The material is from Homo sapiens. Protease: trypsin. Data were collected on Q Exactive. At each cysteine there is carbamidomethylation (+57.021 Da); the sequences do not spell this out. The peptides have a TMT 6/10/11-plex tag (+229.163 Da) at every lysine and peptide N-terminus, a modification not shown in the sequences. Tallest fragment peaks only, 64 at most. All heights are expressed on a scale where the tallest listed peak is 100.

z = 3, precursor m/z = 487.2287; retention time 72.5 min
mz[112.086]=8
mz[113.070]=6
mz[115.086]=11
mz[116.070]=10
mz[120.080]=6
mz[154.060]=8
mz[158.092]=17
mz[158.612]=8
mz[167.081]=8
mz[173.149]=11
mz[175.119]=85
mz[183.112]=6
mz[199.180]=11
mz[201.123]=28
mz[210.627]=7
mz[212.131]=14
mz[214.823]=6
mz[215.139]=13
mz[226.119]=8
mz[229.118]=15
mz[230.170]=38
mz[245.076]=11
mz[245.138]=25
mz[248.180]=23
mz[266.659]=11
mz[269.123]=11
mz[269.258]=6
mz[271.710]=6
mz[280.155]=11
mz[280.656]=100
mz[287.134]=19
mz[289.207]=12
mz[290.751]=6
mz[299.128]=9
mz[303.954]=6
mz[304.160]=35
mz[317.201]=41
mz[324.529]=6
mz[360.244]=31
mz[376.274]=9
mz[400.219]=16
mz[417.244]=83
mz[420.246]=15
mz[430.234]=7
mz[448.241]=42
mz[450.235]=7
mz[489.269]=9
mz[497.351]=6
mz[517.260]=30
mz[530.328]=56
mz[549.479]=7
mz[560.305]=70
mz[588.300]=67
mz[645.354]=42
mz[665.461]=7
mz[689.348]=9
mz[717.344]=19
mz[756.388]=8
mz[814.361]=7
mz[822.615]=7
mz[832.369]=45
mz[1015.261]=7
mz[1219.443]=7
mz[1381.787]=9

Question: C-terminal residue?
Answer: Arginine, i.e. R.

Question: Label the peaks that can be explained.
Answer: y1 = 175.119, y2 = 304.160, y3 = 417.244, y4 = 530.328, y5 = 645.354, b1 = 317.201, b2 = 448.241, y1-NH3 = 158.092, y2-NH3 = 287.134, y3-NH3 = 400.219, y6-H2O = 756.388, b2-H2O = 430.234, b3-H3PO4 = 517.260, b4-H3PO4 = 588.300, b5-H3PO4 = 717.344, b6-H3PO4 = 832.369, a1 = 289.207, a2 = 420.246, internal DL-CO = 201.123, internal DL = 229.118, internal ED = 245.076, imm R-NH3 = 112.086, intact tag = 230.170

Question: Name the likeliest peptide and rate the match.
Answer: SMS[Phospho]AEDLLER
Posterior probability: 0.99